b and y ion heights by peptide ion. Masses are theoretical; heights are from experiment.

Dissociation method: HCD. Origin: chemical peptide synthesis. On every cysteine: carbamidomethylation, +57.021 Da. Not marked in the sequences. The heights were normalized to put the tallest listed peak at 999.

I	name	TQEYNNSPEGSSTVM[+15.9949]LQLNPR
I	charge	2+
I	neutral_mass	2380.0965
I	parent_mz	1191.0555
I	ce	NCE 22
m=272.17 i=853 (y2)
m=359.16 i=70 (b3)
m=386.21 i=433 (y3)
m=499.30 i=321 (y4)
m=522.22 i=55 (b4)
m=627.36 i=290 (y5)
m=636.26 i=132 (b5)
m=740.44 i=160 (y6)
m=750.31 i=131 (b6)
m=837.34 i=376 (b7)
m=887.48 i=541 (y7)
m=986.55 i=53 (y8)
m=1011.98 i=278 (y18²⁺)
m=1063.43 i=154 (b9)
m=1076.50 i=235 (y19²⁺)
m=1087.59 i=173 (y9)
m=1174.62 i=235 (y10)
m=1207.49 i=70 (b11)
m=1261.66 i=66 (y11)
m=1294.52 i=46 (b12)
m=1318.68 i=229 (y12)
m=1494.63 i=140 (b14)
m=1544.77 i=999 (y14)
m=1631.81 i=269 (y15)
m=1745.85 i=66 (y16)
m=1882.81 i=54 (b17)
m=1995.90 i=155 (b18)

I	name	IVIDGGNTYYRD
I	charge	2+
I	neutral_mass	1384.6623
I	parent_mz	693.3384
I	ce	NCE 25
m=134.04 i=2 (y1)
m=213.16 i=999 (b2)
m=290.15 i=72 (y2)
m=326.24 i=103 (b3)
m=441.27 i=81 (b4)
m=453.21 i=93 (y3)
m=473.21 i=4 (y8²⁺)
m=498.29 i=14 (b5)
m=530.72 i=16 (y9²⁺)
m=555.31 i=9 (b6)
m=587.26 i=582 (y10²⁺)
m=616.27 i=80 (y4)
m=626.82 i=19 (b11²⁺)
m=636.80 i=47 (y11²⁺)
m=669.36 i=13 (b7)
m=717.32 i=69 (y5)
m=770.40 i=12 (b8)
m=831.36 i=44 (y6)
m=888.38 i=79 (y7)
m=933.47 i=9 (b9)
m=945.41 i=293 (y8)
m=1060.43 i=551 (y9)
m=1096.53 i=5 (b10)
m=1173.52 i=662 (y10)
m=1272.59 i=45 (y11)

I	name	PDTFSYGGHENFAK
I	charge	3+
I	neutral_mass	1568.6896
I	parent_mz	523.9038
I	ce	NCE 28
m=147.11 i=356 (y1)
m=213.09 i=539 (b2)
m=218.15 i=106 (y2)
m=240.13 i=31 (y4²⁺)
m=314.13 i=210 (b3)
m=365.22 i=37 (y3)
m=373.19 i=121 (y6²⁺)
m=401.70 i=82 (y7²⁺)
m=430.21 i=203 (y8²⁺)
m=461.20 i=36 (b4)
m=479.26 i=116 (y4)
m=481.70 i=44 (b9²⁺)
m=511.74 i=239 (y9²⁺)
m=546.23 i=46 (b10²⁺)
m=548.24 i=86 (b5)
m=555.25 i=565 (y10²⁺)
m=603.25 i=177 (b11²⁺)
m=608.30 i=204 (y5)
m=628.79 i=529 (y11²⁺)
m=676.78 i=79 (b12²⁺)
m=679.31 i=972 (y12²⁺)
m=712.30 i=74 (b13²⁺)
m=736.83 i=999 (y13²⁺)
m=745.36 i=66 (y6)
m=802.38 i=91 (y7)
m=859.41 i=300 (y8)
m=1022.47 i=103 (y9)
m=1109.50 i=204 (y10)
m=1256.57 i=33 (y11)